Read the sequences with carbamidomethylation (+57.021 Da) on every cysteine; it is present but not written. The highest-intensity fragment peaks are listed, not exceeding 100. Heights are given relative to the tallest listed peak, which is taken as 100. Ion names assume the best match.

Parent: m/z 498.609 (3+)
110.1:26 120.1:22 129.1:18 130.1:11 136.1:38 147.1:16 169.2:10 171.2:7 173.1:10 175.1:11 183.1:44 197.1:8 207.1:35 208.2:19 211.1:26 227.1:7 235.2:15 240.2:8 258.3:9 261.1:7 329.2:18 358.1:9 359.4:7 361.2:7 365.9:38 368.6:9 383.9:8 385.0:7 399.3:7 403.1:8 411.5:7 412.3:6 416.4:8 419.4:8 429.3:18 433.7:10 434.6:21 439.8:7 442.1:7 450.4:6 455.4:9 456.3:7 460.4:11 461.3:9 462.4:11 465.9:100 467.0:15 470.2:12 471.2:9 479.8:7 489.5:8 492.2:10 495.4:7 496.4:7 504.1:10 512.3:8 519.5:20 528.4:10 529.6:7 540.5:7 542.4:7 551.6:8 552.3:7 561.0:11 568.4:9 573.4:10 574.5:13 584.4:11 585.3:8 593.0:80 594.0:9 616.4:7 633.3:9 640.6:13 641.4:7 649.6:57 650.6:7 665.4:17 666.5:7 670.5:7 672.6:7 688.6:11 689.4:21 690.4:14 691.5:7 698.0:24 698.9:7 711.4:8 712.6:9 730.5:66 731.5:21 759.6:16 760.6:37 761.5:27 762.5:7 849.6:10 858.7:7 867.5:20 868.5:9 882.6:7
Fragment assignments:
m/z 110.1: imm. H
m/z 120.1: imm. F
m/z 147.1: y1
m/z 169.2: a2
m/z 197.1: b2
m/z 365.9: y6^2
m/z 403.1: y3
m/z 434.6: y7^2
m/z 465.9: y12^3
m/z 519.5: y9^2
m/z 528.4: b5
m/z 593.0: y10^2
m/z 633.3: y5
m/z 649.6: y11^2
m/z 698.0: y12^2
m/z 730.5: y6
m/z 731.5: y6 13C
m/z 867.5: y7
m/z 868.5: y7 13C
Candidates:
1. VPLFAVHPETQQK (confidence 99%)
Formula: C69H108N18O19 | Calculated mass: 1492.8038 Da | Explained intensity: 38% | Bond coverage: 10 of 12 | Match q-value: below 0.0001 | Organism: Toxoplasma gondii | Observed mass: 1492.805 Da | Residues the ladder does not order: E9-T10

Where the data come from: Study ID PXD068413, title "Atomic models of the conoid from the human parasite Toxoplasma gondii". Sample: Toxoplasma gondii. Cleaved with trypsin. Instrument: Orbitrap Eclipse. MS2 resolution: low (0.5 m/z tolerance).